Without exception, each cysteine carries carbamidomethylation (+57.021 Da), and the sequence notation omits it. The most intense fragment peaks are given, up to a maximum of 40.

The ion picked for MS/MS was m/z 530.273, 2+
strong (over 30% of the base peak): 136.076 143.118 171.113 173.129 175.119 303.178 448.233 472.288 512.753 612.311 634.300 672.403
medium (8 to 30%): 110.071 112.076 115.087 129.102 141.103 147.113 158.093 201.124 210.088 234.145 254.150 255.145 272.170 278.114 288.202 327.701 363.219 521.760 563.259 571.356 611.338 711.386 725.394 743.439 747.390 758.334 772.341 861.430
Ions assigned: 175.119 is y(1); 288.202 is y(2); 448.233 is y(3); 563.259 is y(4); 634.300 is y(5); 747.390 is y(6); 861.430 is y(7); 612.311 is b(5); 772.341 is b(6); 158.093 is y(1)-NH3; 521.760 is p-NH3++
Peptide: (+42.01)-RNLADCLR [good]
Modified residues: acetylation on the N-terminus
Molecular formula: C42H74N16O14S
Calculated mass: 1058.5291 Da
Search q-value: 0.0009
Taxon: Homo sapiens
Precursor neutral mass: 1058.531 Da

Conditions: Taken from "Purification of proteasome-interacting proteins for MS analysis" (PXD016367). Species: Homo sapiens. The study screens for proteins that interact with the proteasome in human HCT116 cells. Cells with an endogenous PSMD6-EGFP-3xFLAG knock-in and untagged wild-type cells were formaldehyde cross-linked, and proteasome complexes were affinity-purified with anti-FLAG beads for LC-MS/MS, with wild type as the background control. Conditions of this sample: strain: HCT116; material: cells; genotype: PSMD6-EGFP-3xFLAG knock-in (homozygous); treatment: formaldehyde cross-linking 0.2%; extract: anti-FLAG pull-down, FLAG peptide elution. The protease used was trypsin. Instrument: Q Exactive; fragmentation: HCD.